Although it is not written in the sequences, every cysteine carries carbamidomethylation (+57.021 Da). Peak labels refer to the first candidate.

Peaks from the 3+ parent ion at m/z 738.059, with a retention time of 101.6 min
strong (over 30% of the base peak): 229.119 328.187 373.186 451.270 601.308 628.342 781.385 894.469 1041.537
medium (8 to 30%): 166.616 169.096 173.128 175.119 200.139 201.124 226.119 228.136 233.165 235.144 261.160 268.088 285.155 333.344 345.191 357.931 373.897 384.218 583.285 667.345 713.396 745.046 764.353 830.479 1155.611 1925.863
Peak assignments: 175.12 y1 +R, 451.27 y3 +YL, 667.35 y5 +TD, 781.39 y6 +N, 894.47 y7 +L, 1041.54 y8 +F, 229.12 b2 +ID, 328.19 b3 +V, 764.35 y6-NH3, 201.12 a2, 169.10 internal PA, 200.14 internal IN-CO, 226.12 internal PAG, 228.14 internal IN, 233.17 internal FI-CO, 261.16 internal FI, 373.19 internal PAGF
Candidates, best first:
1. IDVMPAGFINIFLNTDYLR	strong
Share of listed intensity explained: 63% | Precursor neutral mass: 2211.155 Da

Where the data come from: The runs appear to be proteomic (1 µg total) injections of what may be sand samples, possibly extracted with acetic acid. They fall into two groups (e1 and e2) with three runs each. Enzymatic digestion was performed using trypsin. Fragment ions were generated by HCD.